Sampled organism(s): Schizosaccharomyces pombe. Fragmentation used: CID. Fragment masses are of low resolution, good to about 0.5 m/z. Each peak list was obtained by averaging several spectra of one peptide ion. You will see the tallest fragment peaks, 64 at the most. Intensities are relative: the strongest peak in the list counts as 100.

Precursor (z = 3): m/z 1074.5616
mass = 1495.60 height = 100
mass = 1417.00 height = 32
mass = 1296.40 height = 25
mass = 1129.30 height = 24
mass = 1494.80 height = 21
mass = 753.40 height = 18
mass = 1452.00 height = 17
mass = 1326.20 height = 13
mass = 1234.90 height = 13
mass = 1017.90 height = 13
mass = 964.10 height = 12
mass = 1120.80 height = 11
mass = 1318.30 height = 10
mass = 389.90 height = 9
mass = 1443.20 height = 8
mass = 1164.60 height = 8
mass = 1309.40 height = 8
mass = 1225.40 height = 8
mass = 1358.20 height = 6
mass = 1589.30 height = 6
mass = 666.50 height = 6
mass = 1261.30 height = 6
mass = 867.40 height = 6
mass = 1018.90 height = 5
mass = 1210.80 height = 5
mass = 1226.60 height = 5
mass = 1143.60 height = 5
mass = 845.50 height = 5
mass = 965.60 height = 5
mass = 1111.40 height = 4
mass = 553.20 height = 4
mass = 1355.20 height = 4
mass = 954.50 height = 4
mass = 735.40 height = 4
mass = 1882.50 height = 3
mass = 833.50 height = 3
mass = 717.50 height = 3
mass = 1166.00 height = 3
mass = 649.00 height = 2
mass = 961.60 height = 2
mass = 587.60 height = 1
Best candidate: MTQIIFETFNAPAFYVAIQAVLSLYASGR
Conf.: 90%
Lower-ranked matches: none found
Modified residues: none; Theoretical neutral mass: 3220.6631 Da; Intensity explained: 54%; Bond coverage: 11 of 28; Protein: Actin (act1, P10989); Protein positions: 119-147; Residues whose order the peaks leave open: M1-T2, Q3-I5, F6-F9, P12-I18, Q19-A20, V21-L22, S23-L24, S27-R29
Interpreted peaks:
mass = 1495.60 height = 100 ann = n/a
mass = 1417.00 height = 32 ann = b25++
mass = 1296.40 height = 25 ann = b11
mass = 1129.30 height = 24 ann = y21++ or b20++
mass = 1494.80 height = 21 ann = y27++
mass = 753.40 height = 18 ann = y7
mass = 1452.00 height = 17 ann = b26++
mass = 1326.20 height = 13 ann = b24-H2O++
mass = 1234.90 height = 13 ann = b22++
mass = 1017.90 height = 13 ann = n/a
mass = 964.10 height = 12 ann = n/a
mass = 1120.80 height = 11 ann = n/a
mass = 1318.30 height = 10 ann = y24++
mass = 389.90 height = 9 ann = y4
mass = 1443.20 height = 8 ann = b26-H2O++
mass = 1164.60 height = 8 ann = y11
mass = 1309.40 height = 8 ann = y24-H2O++ or y24-NH3++
mass = 1225.40 height = 8 ann = b10
mass = 1358.20 height = 6 ann = n/a
mass = 1589.30 height = 6 ann = n/a
mass = 666.50 height = 6 ann = n/a
mass = 1261.30 height = 6 ann = n/a
mass = 867.40 height = 6 ann = n/a
mass = 1018.90 height = 5 ann = n/a
mass = 1210.80 height = 5 ann = n/a
mass = 1226.60 height = 5 ann = b10 M+1
mass = 1143.60 height = 5 ann = n/a
mass = 845.50 height = 5 ann = n/a
mass = 965.60 height = 5 ann = y9
mass = 1111.40 height = 4 ann = b9
mass = 553.20 height = 4 ann = y5
mass = 1355.20 height = 4 ann = n/a
mass = 954.50 height = 4 ann = y18-H2O++
mass = 735.40 height = 4 ann = y7-H2O
mass = 1882.50 height = 3 ann = n/a
mass = 833.50 height = 3 ann = n/a
mass = 717.50 height = 3 ann = n/a
mass = 1166.00 height = 3 ann = n/a
mass = 649.00 height = 2 ann = n/a
mass = 961.60 height = 2 ann = n/a
mass = 587.60 height = 1 ann = n/a